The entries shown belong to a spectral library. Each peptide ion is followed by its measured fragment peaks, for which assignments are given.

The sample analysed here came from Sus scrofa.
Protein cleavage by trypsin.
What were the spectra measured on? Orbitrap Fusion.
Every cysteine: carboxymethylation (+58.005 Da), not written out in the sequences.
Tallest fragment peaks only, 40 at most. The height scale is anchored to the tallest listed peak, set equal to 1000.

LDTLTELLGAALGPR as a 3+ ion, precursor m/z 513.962
• 149.120 (60)
• 149.144 (184)
• 149.166 (446)
• 149.175 (173)
• 154.922 (45)
• 157.135 (59)
• 175.120 (120) (y(1))
• 201.124 (68) (a(2))
• 215.140 (69) (internal TL)
• 221.157 (52)
• 229.119 (64) (b(2))
• 312.167 (74) (y(3)-NH3)
• 326.169 (63)
• 329.195 (459) (y(3))
• 344.189 (58)
• 349.208 (58)
• 442.279 (387) (y(4))
• 449.673 (104)
• 571.396 (89)
• 584.351 (136) (y(6))
• 637.323 (140)
• 641.376 (1000) (y(7))
• 655.332 (158) (b(6)-H2O)
• 673.338 (101) (b(6))
• 674.356 (59)
• 754.462 (275) (y(8))
• 768.419 (150) (b(7)-H2O)
• 786.434 (95) (b(7))
Confidence in the match: confident

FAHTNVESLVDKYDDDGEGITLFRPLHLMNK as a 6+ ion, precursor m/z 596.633
• 173.129 (507) (internal SL-CO)
• 201.124 (245) (internal SL)
• 215.140 (219) (internal IT)
• 233.166 (147)
• 261.158 (173) (y(2))
• 313.161 (157) (y(5)-NH3++)
• 321.673 (308) (y(5)++)
• 322.180 (137)
• 392.199 (124) (y(3))
• 457.269 (117) (y(11)+++)
• 505.285 (126) (y(4))
• 548.287 (457)
• 553.255 (154) (b(5)-H2O)
• 571.266 (278) (b(5))
• 578.332 (193) (y(9)++)
• 588.318 (209)
• 599.355 (438)
• 634.873 (248) (y(10)++)
• 670.336 (457) (b(6))
• 676.881 (122) (y(11)-NH3++)
• 685.397 (1000) (y(11)++)
• 696.800 (172)
• 711.848 (135)
• 712.344 (136)
• 732.356 (124)
• 741.942 (130) (y(12)++)
• 770.449 (550) (y(13)++)
• 770.952 (716) (y(13)++ isotope)
• 799.366 (116)
• 826.419 (157) (y(21)+++)
• 854.097 (123)
• 859.445 (185) (y(22)+++)
• 859.774 (340) (y(22)+++ isotope)
• 861.387 (337)
• 863.978 (194)
• 868.399 (170) (b(8)-H2O)
• 872.419 (270)
• 886.417 (170) (b(8))
• 952.494 (134)
• 1033.479 (124)
Confidence in the match: confident